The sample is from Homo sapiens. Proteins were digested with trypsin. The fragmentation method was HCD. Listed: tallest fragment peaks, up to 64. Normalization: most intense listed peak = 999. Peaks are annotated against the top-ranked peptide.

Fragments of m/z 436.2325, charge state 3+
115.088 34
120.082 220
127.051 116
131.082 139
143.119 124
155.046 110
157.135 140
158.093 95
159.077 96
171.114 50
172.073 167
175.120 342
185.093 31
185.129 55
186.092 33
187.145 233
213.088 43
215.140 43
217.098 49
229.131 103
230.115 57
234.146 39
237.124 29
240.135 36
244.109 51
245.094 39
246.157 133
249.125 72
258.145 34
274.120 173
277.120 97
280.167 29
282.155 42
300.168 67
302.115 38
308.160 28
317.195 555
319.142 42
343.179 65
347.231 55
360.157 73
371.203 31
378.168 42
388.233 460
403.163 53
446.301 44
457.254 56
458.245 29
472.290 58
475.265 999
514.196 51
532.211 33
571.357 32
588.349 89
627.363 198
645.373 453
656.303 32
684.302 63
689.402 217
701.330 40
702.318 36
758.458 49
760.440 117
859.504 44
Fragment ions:
- y1, 175.120
- y2, 246.157
- y3, 317.195
- y4, 388.233
- y5, 475.265
- y6, 588.349
- y7, 645.373
- y8, 758.458
- y9, 859.504
- b2, 172.073
- b3, 319.142
- y1-17, 158.093
- y2-17, 229.131
- y3-17, 300.168
- y4-17, 371.203
- y5-18, 457.254
- y7-18, 627.363
- b2-17, 155.046
- b3-17, 302.115
- b5-17, 532.211
- b7-18, 701.330
- b7-17, 702.318
- int SA-28, 131.082
- int IG-28, 143.119
- int SA, 159.077
- int IG, 171.114
- int TI-28, 187.145
- int TI, 215.140
- int SAA, 230.115
- int GLS-18, 240.135
- int FQ[+0.9840]-28, 249.125
- int GLS, 258.145
- int FQ[+0.9840], 277.120
- int FQ[+0.9840]T-18, 360.157
- int FQ[+0.9840]T, 378.168
- immonium F, 120.082
Assignment: GNFQ[+0.9840]TIGLSAAAR
How sure: 0.99
Mods: deamidation on Q4
Theoretical neutral mass: 1305.6677 Da
Precursor error: +6.1 ppm
Backbone bonds with an ion: 11 of 12
Order taken from the database: G1-N2